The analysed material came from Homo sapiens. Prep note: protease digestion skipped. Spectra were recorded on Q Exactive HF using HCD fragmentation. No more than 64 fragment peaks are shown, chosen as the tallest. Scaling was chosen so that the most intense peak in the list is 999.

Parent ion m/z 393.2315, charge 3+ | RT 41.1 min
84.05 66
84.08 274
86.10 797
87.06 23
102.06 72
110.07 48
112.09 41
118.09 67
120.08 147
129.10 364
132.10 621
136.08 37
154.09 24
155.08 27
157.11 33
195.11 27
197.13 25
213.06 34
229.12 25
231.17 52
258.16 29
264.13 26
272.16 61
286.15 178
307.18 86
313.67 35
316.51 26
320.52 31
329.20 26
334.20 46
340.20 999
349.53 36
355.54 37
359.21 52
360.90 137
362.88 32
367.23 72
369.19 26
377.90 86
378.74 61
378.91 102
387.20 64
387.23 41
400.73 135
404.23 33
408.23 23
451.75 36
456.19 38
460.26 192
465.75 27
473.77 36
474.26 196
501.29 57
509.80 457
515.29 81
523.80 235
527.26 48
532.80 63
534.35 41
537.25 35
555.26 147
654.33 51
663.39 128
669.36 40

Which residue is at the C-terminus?
That is leucine or isoleucine (L/I).

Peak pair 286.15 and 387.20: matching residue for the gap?
Observed 101.05, residue mass 101.05, matched to threonine (T).

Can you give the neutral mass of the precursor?
M = (m/z − 1.00728) × 3 = 1176.673 Da.

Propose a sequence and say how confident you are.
{"RETKERFVL": "99%"}

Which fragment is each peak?
84.05,imm. E-H2O
84.08,imm. K-NH3
86.10,imm. L/I
102.06,imm. E
112.09,imm. R-NH3
120.08,imm. F
132.10,y1
231.17,y2
286.15,b2
313.67,b5-H2O²⁺
359.21,a3
369.19,b3-H2O
387.20,b3
387.23,p-H2O³⁺
400.73,b6²⁺
465.75,b7-NH3²⁺
474.26,b7²⁺
523.80,b8²⁺
534.35,y4
663.39,y5

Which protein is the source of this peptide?
Protocadherin Fat 4 (FAT4, Q6V0I7), residues 2324 to 2332.

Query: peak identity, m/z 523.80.
The ion b8²⁺ accounts for m/z 523.80: the first 8 residues (RETKERFV), charge 2+.